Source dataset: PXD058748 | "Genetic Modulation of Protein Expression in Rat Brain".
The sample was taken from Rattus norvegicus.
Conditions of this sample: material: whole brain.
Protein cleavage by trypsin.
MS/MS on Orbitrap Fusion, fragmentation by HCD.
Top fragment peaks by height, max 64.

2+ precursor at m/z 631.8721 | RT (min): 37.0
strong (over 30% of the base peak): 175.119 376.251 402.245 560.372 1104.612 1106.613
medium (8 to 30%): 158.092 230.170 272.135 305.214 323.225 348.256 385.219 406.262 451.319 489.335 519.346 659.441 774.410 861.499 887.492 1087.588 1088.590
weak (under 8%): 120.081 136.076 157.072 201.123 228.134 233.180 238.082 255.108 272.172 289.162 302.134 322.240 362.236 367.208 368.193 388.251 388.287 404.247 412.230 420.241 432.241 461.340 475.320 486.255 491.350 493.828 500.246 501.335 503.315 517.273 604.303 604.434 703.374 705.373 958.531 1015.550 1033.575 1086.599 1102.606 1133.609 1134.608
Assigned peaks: 175.119: y1 +R | 289.162: y2 +N | 402.245: y3 +L | 517.273: y4 +D | 604.303: y5 +S | 703.374: y6 +V | 774.410: y7 +A | 887.492: y8 +L | 376.251: b1 +[TMTpro]-A | 489.335: b2 +L | 560.372: b3 +A | 659.441: b4 +V | 861.499: b6 +SD | 158.092: y1-NH3 | 272.135: y2-NH3 | 385.219: y3-NH3 | 500.246: y4-NH3 | 348.256: a1 | 461.340: a2 | 228.134: int. LN | 302.134: int. VSD | 305.214: intact tag
Proposed peptide: [TMTpro]-ALAVSDLNR (high)
Modified residues: a TMTpro tag on the N-terminus | Calculated monoisotopic mass: 1261.7315 Da | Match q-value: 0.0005 | Neutral mass: 1261.730 Da